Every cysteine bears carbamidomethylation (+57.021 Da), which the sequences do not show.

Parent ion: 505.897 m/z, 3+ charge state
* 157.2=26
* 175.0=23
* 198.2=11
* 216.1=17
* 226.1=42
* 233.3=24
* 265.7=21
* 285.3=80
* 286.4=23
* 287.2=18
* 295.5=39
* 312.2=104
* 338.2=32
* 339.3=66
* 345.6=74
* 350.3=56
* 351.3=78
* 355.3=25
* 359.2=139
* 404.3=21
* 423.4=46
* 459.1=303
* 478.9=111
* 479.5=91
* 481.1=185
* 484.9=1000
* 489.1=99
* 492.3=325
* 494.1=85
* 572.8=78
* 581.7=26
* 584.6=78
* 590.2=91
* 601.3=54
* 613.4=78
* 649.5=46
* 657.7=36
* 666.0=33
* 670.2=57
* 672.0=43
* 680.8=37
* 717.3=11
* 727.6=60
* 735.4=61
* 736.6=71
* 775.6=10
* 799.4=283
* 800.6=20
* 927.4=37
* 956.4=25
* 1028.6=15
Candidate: (+26)-DGRHPQGEQM(ox)YR, likely, 80%
Precursor neutral mass: 1514.669 Da
Labelled peaks:
157.2  y1-H2O
355.3  b3
359.2  b6(2+)
459.1  y11(3+)
492.3  b4
590.2  b10(2+)
613.4  y4
717.3  b6
799.4  y6
800.6  y6 M+1
927.4  y7

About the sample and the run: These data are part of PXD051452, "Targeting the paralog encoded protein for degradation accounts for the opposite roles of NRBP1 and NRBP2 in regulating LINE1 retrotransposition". The sample originates from Homo sapiens. The study asks how the paralogous pseudokinases NRBP1 and NRBP2 regulate LINE1 retrotransposition. Endogenous NRBP1/2 was immunoprecipitated from MCF-7 cells with an antibody recognising both proteins and compared with a normal rabbit IgG control, in three replicates, to define the interactome. CHAPS lysis, anti-NRBP1/2 or IgG immunoprecipitation on Protein G Dynabeads, 4–12% Bis-Tris gel, in-gel trypsin digestion; nanoLC C18 on LTQ Orbitrap XL (TOP5) or Orbitrap Elite (TOP25), data-dependent acquisition. Protease: trypsin. MS2 resolution: low (0.5 m/z tolerance).